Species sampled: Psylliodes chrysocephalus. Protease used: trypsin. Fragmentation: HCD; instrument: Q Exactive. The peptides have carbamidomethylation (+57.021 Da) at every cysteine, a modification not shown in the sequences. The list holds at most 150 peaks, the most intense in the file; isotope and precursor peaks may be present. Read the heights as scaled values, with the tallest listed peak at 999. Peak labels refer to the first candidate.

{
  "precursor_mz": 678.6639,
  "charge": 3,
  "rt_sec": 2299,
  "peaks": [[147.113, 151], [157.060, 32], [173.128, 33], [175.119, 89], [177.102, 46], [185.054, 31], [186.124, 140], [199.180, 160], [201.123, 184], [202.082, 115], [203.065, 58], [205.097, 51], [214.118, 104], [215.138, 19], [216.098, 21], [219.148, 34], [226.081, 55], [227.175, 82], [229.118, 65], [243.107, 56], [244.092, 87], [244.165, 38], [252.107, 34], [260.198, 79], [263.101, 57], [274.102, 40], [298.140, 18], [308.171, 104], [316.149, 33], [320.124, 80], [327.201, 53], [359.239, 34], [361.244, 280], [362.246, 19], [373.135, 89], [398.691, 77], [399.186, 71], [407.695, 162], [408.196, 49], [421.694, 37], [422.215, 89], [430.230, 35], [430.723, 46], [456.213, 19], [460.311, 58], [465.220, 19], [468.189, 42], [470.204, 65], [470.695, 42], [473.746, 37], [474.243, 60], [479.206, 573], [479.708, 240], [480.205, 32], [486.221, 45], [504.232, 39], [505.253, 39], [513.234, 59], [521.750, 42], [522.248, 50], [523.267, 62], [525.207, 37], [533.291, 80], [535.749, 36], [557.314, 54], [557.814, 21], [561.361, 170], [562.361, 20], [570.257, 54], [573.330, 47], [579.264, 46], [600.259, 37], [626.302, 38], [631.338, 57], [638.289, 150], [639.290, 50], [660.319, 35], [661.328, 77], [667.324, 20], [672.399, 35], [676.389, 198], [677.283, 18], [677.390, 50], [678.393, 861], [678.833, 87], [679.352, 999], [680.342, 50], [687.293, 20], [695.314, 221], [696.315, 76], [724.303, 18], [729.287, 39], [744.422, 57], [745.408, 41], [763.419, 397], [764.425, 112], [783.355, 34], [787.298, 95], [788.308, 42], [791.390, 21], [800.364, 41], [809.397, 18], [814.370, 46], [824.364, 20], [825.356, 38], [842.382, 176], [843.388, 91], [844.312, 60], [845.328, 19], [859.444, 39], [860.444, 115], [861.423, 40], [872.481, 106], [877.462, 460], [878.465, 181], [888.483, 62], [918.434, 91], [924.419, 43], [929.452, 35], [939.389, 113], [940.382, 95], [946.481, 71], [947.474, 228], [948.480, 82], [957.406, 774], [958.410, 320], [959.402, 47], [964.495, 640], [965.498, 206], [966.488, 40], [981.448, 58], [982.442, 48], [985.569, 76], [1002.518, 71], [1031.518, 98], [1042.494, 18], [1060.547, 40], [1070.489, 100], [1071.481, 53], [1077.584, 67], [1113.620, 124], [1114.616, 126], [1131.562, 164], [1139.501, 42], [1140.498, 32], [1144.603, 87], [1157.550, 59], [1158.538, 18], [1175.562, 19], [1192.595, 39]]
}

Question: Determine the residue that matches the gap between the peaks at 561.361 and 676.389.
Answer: The residue mass of aspartate (D) is 115.027, which matches the gap of 115.028.

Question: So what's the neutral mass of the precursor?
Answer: 2032.970 Da, calculated as (m/z − 1.00728) × 3.

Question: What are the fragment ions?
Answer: y1 +K at 147.113, y2 +I at 260.198, y3 +T at 361.244, y4 +V at 460.311, y5 +T at 561.361, y6 +D at 676.389, y7 +S at 763.419, y8 +N at 877.462, y9 +S at 964.495, y10 +L at 1077.584, y11 +D at 1192.595, b3 +LGH at 308.171, b4 +N at 422.215, b5 +T at 523.267, b6 +D at 638.289, b7 +G at 695.314, b8 +F at 842.382, b8 2+ at 421.694, b9 +D at 957.406, b9 2+ at 479.206, b10 +L at 1070.489, b10 2+ at 535.749, b11 2+ +S at 579.264, y7-H2O at 745.408, y8-NH3 at 860.444, y8-H2O 2+ at 430.230, y8-NH3 2+ at 430.723, y9-H2O at 946.481, y9-NH3 at 947.474, y9-H2O 2+ at 473.746, y9-NH3 2+ at 474.243, y10-NH3 at 1060.547, b5-H2O at 505.253, b8-H2O at 824.364, b8-NH3 at 825.356, b9-H2O at 939.389, b9-H2O 2+ at 470.204, b9-NH3 2+ at 470.695, b11-H2O 2+ at 570.257, a10 at 1042.494, int. LS-CO at 173.128, int. GF-CO at 177.102, int. SD-H2O at 185.054, int. LS at 201.123, int. SN at 202.082, int. SD at 203.065, int. GF at 205.097, int. TI at 215.138, int. NT at 216.098, int. DL at 229.118, int. HN at 252.107, int. FD at 263.101, int. TDG at 274.102, int. DLS-H2O at 298.140, int. DLS at 316.149, int. DGF at 320.124, y3 M+1 at 362.246, b9 2+ M+1 at 479.708, y5 M+1 at 562.361, b6 M+1 at 639.290, y6 M+1 at 677.390, b7 M+1 at 696.315, y7 M+1 at 764.425, b8 M+1 at 843.388, y8 M+1 at 878.465, y9-NH3 M+1 at 948.480, b9 M+1 at 958.410, y9 M+1 at 965.498

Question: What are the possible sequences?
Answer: LGHNTDGFDLSNSDTVTIK
Probability correct: 99%

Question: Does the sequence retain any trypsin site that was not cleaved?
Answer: None.

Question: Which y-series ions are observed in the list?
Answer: y1, y2, y3, y4, y5, y6, y7, y8, y9, y10 and y11.

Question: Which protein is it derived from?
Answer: endo-polygalacturonase (PSYICH_LOCUS1998, A0A9P0CI89), residues 178 to 196.

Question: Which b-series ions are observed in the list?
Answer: b3, b4, b5, b6, b7, b8, b9, b10 and b11.